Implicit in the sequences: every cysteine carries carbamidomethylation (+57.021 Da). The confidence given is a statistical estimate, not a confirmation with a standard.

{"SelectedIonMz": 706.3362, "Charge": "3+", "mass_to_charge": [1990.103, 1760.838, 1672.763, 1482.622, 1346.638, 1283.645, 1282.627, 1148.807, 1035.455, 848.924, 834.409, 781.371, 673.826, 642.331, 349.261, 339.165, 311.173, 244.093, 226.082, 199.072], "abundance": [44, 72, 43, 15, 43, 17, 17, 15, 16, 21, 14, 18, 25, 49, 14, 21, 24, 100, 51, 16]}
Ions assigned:
- b2-H2O, 226.082
- b2, 244.093
- b3-H2O, 339.165
- y12++, 673.826
- y14++, 781.371
- y9, 1035.455
- y12, 1346.638
- y15-NH3, 1672.763
- y16, 1760.838
Best match: ENIAQNTPTLHNSM(ox)SQTSK (90%)
Elemental formula: C85H141N27O34S
Cleavages seen: 5 of 18
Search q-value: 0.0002
From protein: POC1 centriolar protein homolog A-like (LOC113508541, A0A7E5X4X7)
Location: 312-330
Taxon: Trichoplusia ni
Observed mass: 2115.987 Da

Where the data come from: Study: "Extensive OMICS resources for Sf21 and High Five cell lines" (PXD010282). The study covers Spodoptera frugiperda and Trichoplusia ni. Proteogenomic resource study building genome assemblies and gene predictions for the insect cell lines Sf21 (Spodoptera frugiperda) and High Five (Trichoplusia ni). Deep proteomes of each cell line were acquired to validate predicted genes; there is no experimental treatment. Experimental condition: strain: High Five; material: cells; extract: tryptic peptides, high pH reversed-phase prefractionated; method: MaxQuant Andromeda peak list, HCD FTMS. Proteins were cut into peptides with trypsin. The peak lists were processed by MaxQuant, which moves fragments of known charge to their 1+ m/z.